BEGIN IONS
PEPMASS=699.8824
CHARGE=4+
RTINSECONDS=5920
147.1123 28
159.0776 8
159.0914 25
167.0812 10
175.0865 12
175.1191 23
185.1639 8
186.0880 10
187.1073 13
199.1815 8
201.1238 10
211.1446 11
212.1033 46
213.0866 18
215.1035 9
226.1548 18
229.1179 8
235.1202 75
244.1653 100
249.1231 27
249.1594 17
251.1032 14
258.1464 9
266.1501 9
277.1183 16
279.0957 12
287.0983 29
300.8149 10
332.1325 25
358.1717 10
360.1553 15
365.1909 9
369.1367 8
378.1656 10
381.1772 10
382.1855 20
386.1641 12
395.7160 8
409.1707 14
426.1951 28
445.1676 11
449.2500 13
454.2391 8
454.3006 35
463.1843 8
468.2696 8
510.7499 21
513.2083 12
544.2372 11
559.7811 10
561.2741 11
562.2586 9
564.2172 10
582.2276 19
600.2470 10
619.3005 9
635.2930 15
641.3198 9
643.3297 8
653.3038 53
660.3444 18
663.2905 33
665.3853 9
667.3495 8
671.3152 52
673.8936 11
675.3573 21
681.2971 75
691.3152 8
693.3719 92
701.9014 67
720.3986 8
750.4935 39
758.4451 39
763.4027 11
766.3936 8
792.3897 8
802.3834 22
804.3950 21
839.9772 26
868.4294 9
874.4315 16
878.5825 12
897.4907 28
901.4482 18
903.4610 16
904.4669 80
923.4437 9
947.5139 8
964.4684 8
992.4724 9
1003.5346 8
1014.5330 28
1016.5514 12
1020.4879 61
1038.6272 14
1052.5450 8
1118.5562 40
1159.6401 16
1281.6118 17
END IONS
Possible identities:
1) FPHPTLPNVDYIGGLHC(cam)KPAKPLPK [secure]
Molecular formula: C131H202N34O32S | Calculated monoisotopic mass: 2795.4945 Da | Share of listed intensity explained: 39% | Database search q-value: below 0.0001 | Order taken from the database: F1-H3, T5-L6, G13-H16, P19-K21, P22-L23
Marked peaks:
mz,ion
147.11,y1
244.17,y2
454.30,y4
750.49,y7
878.58,y8
1038.63,y9
701.90,y13(2+)
468.27,y13(3+)
758.45,y14(2+)
839.98,y15(2+)
897.49,y16(2+)
1159.64,y21(2+)
382.19,b3
693.37,b6
395.72,b7(2+)
904.47,b8
1003.53,b9
1118.56,b10
559.78,b10(2+)
1281.61,b11
641.32,b11(2+)
226.15,y2-H2O
675.36,b6-H2O
365.19,internal GGLH
378.17,internal VDY
426.20,internal PNVD
449.25,internal HPTL

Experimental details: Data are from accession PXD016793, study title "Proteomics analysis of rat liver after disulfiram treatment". Derived from Rattus norvegicus. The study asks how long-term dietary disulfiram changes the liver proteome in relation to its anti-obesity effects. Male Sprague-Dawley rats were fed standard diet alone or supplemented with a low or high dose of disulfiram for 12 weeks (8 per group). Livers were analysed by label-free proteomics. Experimental condition: strain: Sprague-Dawley; material: liver; treatment: disulfiram; dose: 100 mg/kg body weight; medium: standard diet; time: 12 weeks. The proteins had been digested by trypsin. Instrument used: Q Exactive. Fragmentation used: HCD.